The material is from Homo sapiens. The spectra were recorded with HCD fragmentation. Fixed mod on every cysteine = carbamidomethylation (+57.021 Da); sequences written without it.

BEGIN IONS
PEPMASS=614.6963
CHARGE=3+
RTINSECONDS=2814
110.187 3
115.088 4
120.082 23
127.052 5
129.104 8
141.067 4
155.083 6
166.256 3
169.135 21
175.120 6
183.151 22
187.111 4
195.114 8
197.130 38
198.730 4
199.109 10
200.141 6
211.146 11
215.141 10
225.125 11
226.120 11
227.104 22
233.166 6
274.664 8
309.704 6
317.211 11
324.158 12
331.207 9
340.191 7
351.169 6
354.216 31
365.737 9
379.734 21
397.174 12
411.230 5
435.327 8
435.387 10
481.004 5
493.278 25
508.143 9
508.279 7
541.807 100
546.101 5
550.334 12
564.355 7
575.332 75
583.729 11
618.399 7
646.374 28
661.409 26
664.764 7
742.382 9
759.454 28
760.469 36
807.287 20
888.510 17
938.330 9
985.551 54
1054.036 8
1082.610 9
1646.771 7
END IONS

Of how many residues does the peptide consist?
The peptide has 18 residues.

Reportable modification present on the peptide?
None.

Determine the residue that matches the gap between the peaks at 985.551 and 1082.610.
Peak-to-peak difference 97.059; matches proline (P), residue mass 97.053.

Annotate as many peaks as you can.
| m/z | ion |
|---|---|
| 175.120 | y1 +R |
| 331.207 | y3 +VG |
| 575.332 | y5 +PF |
| 646.374 | y6 +A |
| 759.454 | y7 +L |
| 888.510 | y8 +E |
| 985.551 | y9 +P |
| 493.278 | y9++ |
| 1082.610 | y10 +P |
| 541.807 | y10++ |
| 155.083 | b2 +PG |
| 226.120 | b3 +A |
| 354.216 | b4 +K |
| 564.355 | b6 +PL |
| 661.409 | b7 +P |
| 760.469 | b8 +V |
| 169.135 | internal PV-CO |
| 183.151 | internal PL-CO |
| 195.114 | internal PP |
| 197.130 | internal PV |
| 199.109 | internal PE-CO |
| 200.141 | internal AK |
| 211.146 | internal PL |
| 227.104 | internal PE |
| 324.158 | internal PPE |
| 340.191 | internal PEL |
| 508.279 | internal PPELA |
| 120.082 | immonium F |

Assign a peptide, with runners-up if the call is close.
{"PGAKPLPVPPELAPFVGR": 0.99}

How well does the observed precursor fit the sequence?
Error in ppm: +5.8 (calculated m/z 614.6927).

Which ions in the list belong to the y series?
y1, y3, y5, y6, y7, y8, y9 and y10.

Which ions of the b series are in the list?
b2, b3, b4, b6, b7 and b8.

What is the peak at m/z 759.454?
m/z 759.454 represents y7, namely the last 7 residues (LAPFVGR), charge 1+.